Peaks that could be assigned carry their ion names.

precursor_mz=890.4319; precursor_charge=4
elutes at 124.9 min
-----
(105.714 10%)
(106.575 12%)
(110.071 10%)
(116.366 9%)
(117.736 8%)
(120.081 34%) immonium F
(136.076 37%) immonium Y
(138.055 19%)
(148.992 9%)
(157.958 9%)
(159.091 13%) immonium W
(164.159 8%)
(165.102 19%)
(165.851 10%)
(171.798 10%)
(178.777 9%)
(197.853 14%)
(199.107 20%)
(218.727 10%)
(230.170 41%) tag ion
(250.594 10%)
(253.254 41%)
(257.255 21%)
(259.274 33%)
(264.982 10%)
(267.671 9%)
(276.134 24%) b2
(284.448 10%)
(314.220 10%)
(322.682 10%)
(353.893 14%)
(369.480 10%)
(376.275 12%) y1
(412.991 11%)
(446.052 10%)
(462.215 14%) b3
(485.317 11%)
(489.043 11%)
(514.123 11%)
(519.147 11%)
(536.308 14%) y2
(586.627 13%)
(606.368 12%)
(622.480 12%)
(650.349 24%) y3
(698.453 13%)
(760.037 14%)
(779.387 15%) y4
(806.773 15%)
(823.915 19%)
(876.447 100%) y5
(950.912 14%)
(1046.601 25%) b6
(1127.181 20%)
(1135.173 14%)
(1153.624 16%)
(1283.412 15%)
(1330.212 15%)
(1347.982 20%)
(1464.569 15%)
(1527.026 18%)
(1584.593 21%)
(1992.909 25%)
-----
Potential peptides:
- FQWVQK[+229.1629]PANSESNVC[+57.0215]EDITGYPENC[+57.0215]K[+229.1629] - 90%
Modified residues: a TMT 6/10/11-plex tag on K6, carbamidomethylation on C15, carbamidomethylation on C25 and a TMT 6/10/11-plex tag on K26 | Elemental formula: C149[13C]8H238N38[15N]2O50S2 | Theoretical neutral mass: 3557.6961 Da | Error: +0.7 ppm | Bonds covered: 8 of 25 | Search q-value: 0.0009 | Protein match: Blast:Frizzled-1 (MGAL_10B094527, A0A8B6DAZ0) | Position in protein: 360-385 | Species: Mytilus galloprovincialis

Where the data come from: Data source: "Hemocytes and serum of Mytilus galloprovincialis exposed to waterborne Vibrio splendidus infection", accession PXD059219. This one is from Mytilus galloprovincialis. Enzymatic digestion was performed using trypsin. Acquired on LTQ Orbitrap Elite.